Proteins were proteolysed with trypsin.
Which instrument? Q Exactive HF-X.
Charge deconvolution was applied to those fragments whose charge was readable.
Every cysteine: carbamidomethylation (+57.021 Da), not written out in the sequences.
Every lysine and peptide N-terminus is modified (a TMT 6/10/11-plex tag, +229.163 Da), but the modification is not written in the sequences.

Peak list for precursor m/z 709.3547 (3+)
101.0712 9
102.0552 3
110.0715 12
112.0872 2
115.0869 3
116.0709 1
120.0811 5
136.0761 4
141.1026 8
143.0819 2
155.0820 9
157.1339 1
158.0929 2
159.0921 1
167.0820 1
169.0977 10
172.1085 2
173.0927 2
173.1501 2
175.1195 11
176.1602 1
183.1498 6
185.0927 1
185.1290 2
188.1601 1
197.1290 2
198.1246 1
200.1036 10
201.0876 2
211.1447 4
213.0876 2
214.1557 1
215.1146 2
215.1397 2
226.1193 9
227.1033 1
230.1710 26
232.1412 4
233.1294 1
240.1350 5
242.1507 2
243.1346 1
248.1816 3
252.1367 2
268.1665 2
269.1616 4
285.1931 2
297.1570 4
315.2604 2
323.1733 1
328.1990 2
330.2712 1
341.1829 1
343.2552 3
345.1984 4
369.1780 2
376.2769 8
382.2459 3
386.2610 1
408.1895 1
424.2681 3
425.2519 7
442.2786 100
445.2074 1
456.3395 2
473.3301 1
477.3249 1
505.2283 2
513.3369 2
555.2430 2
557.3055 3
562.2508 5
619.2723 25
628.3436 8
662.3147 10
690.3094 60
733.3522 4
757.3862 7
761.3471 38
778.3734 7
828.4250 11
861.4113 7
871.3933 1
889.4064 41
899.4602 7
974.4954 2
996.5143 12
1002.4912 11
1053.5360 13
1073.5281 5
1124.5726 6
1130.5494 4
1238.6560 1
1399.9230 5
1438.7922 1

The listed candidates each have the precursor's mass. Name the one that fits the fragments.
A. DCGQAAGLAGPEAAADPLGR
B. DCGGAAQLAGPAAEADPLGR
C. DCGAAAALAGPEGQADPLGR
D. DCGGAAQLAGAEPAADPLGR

B
Matched ions (b and y): 18 for A, 21 for B, 8 for C and 18 for D.

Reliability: 99%
Peak annotations:
442.2786: y4
690.3094: b5
889.4064: b7
761.3471: b6
230.1710: cleaved tag
619.2723: b4
1053.5360: y11
996.5143: y10
1002.4912: b8
175.1195: y1
828.4250: y8
200.1036: AQ internal
169.0977: PA internal
662.3147: a5
155.0820: GP internal
101.0712: immonium Q
226.1193: AGP internal
141.1026: PA-CO internal
628.3436: y6
757.3862: y7
861.4113: a7
899.4602: y9
425.2519: y4-NH3
183.1498: PL-CO internal
1124.5726: y12
1073.5281: b9
240.1350: PAA internal
562.2508: b3
1130.5494: b10
211.1447: PL internal
733.3522: a6
232.1412: y2
345.1984: b1
297.1570: AGPA internal
424.2681: y4-H2O
557.3055: y5
115.0869: AA-CO internal
102.0552: immonium E
369.1780: PAAE internal
172.1085: AQ-CO internal
158.0929: y1-NH3
268.1665: PLG internal
242.1507: QL internal
505.2283: b2
143.0819: AA internal
112.0872: immonium R-NH3
185.1290: LA internal
201.0876: AE internal
555.2430: PAAEAD internal
213.0876: DP internal
215.1146: y2-NH3
974.4954: a8
328.1990: y3-NH3
173.0927: AE-CO internal
214.1557: QL-CO internal
157.1339: LA-CO internal
185.0927: DP-CO internal
871.3933: b7-H2O